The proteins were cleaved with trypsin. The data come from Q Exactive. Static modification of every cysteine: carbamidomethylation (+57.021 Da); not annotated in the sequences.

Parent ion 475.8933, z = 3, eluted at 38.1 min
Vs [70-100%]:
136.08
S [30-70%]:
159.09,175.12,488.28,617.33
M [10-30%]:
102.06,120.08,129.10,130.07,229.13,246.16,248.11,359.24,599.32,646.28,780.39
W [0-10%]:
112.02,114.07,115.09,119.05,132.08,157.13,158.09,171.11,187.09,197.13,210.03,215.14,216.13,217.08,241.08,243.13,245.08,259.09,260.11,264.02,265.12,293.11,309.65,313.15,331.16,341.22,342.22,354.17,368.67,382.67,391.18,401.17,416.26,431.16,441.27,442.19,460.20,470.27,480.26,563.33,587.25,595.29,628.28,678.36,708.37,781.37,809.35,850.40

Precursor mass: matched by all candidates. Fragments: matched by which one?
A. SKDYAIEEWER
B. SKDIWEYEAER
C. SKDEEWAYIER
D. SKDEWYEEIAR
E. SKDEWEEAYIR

Answer: D
How many b and y ions does each candidate match? 4 for A, 3 for B, 4 for C, 11 for D and 6 for E.

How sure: very strong, 99%
Fragment annotation: 102.06 is imm(E), 136.08 is imm(Y), 158.09 is y1-NH3, 159.09 is imm(W), 175.12 is y1, 215.14 is internal EI-CO, 216.13 is b2, 217.08 is internal DE-CO, 229.13 is y2-NH3, 241.08 is internal EE-H2O, 243.13 is internal EI, 245.08 is internal DE, 246.16 is y2, 259.09 is internal EE, 265.12 is internal YE-CO, 293.11 is internal YE, 313.15 is b3-H2O, 331.16 is b3, 342.22 is y3-NH3, 359.24 is y3, 431.16 is internal DEW, 442.19 is b4-H2O, 460.20 is b4, 470.27 is y4-H2O, 488.28 is y4, 599.32 is y5-H2O, 617.33 is y5, 628.28 is b5-H2O, 646.28 is b5, 780.39 is y6, 809.35 is b6